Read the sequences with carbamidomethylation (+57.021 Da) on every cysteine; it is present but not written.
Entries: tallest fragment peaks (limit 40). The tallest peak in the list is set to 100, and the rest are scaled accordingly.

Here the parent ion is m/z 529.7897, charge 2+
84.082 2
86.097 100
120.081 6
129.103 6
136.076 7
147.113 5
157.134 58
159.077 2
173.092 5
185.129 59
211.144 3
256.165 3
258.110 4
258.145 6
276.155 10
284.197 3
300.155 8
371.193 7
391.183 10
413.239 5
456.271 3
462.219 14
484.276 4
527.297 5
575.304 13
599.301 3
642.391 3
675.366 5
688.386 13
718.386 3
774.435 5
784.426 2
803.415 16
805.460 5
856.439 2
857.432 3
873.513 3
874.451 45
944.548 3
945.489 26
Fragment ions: 147.11 y_1 +K, 276.16 y_2 +E, 391.18 y_3 +D, 462.22 y_4 +A, 575.30 y_5 +L, 688.39 y_6 +L, 803.42 y_7 +D, 874.45 y_8 +A, 945.49 y_9 +A, 185.13 b_2 +LA, 256.17 b_3 +A, 371.19 b_4 +D, 484.28 b_5 +L, 129.10 y_1-H2O, 258.15 y_2-H2O, 856.44 y_8-H2O, 857.43 y_8-NH3, 157.13 a_2, 258.11 int(AAD), 300.16 int(ADL), 413.24 int(ADLL), 84.08 imm K-NH3, 86.10 imm L/I
Candidates, best first:
  LAADLLADEK | confident
PTMs: none | Monoisotopic mass: 1057.5655 Da | Precursor mass error: -0.7 ppm | Share of listed intensity explained: 86% | Cleavages seen: 9 of 9 | Source protein: Anthranilate synthase component 1 (trpE, A0A3G8M4E3) | Residues whose order the peaks leave open: none

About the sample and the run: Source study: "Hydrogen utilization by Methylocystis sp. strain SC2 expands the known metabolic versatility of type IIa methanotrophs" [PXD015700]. Species of origin: Methylocystis hydrogenophila. Experimental condition: strain: SC2; material: cells. Digestion: trypsin. What were the spectra measured on? Q Exactive.